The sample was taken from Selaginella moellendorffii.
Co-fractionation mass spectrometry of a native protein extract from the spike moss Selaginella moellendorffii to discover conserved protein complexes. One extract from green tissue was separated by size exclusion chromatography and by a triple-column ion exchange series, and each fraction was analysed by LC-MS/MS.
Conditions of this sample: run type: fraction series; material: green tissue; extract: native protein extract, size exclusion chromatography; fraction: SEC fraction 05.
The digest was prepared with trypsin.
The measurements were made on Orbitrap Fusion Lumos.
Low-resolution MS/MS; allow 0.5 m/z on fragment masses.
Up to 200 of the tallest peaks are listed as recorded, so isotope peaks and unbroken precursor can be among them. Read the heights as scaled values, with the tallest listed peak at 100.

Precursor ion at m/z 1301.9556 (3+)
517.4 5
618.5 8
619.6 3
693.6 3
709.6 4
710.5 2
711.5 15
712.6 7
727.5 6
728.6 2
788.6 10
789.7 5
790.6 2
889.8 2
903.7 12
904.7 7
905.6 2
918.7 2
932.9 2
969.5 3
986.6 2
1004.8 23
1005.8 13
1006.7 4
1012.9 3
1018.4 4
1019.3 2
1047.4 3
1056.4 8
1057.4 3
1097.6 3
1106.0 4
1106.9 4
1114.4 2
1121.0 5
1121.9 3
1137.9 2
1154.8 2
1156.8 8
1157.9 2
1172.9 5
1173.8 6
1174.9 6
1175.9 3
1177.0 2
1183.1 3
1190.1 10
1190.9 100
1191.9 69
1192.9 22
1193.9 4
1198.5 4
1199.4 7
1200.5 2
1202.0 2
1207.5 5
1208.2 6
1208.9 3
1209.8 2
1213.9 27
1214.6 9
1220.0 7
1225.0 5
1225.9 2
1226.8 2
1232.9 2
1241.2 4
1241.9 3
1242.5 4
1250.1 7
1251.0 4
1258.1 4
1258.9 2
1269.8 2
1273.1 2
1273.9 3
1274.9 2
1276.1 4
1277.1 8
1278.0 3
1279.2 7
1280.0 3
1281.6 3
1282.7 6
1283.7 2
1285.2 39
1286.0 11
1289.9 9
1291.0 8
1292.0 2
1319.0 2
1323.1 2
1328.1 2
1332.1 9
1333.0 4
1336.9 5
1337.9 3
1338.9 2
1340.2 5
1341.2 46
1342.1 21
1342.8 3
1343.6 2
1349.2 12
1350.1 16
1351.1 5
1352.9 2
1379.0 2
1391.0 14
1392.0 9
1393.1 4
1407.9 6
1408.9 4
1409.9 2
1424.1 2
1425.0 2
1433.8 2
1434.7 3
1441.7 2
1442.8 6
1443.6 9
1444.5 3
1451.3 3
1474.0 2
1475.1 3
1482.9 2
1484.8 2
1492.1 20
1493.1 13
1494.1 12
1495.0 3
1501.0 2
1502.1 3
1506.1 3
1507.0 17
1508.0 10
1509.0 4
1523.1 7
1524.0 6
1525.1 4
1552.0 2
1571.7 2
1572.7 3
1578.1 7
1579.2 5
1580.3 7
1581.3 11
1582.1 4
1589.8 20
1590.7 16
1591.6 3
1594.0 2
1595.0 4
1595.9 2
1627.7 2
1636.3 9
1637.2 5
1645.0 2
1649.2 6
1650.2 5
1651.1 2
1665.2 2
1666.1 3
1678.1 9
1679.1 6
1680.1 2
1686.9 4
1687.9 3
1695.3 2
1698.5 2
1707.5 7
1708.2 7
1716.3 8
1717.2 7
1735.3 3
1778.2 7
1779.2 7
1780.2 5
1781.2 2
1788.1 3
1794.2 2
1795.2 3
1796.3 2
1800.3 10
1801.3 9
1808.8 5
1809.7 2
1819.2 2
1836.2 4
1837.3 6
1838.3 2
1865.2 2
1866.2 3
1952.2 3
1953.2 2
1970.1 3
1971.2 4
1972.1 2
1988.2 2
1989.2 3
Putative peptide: M(ox)TPQPGVPAEEAGAAVAAESSTGTWTTVWTDGLTNLDR [high]
PTMs: oxidation on M1
Elemental formula: C167H259N45O61S
Theoretical neutral mass: 3902.8269 Da
Precursor error: +4.6 ppm
Bonds covered: 14 of 37
Order taken from the database: M1-V7, P8-A14, A15-A17, A18-E19, S20-T22, G23-T24, G32-L33, T34-R38
Ion assignments: y5+ at 618.5; y5+ isotope at 619.6; b7-H2O+ at 709.6; b7-H2O+ isotope at 710.5; b7+ at 727.5; b7+ isotope at 728.6; y7+ at 788.6; y7+ isotope at 789.7; y8+ at 903.7; y8+ isotope at 904.7; y9+ at 1004.8; y9+ isotope at 1005.8; y10+ at 1190.9; y24++ at 1277.1; y11+ at 1289.9; y11+ isotope at 1291.0; y26-H2O++ at 1332.1; b14+ at 1352.9; y12+ at 1391.0; y12+ isotope at 1392.0; y13+ at 1492.1; y13+ isotope at 1493.1; b17+ at 1594.0; y14+ at 1678.1; y14+ isotope at 1679.1; b19+ at 1794.2; y16+ at 1836.2; y16+ isotope at 1837.3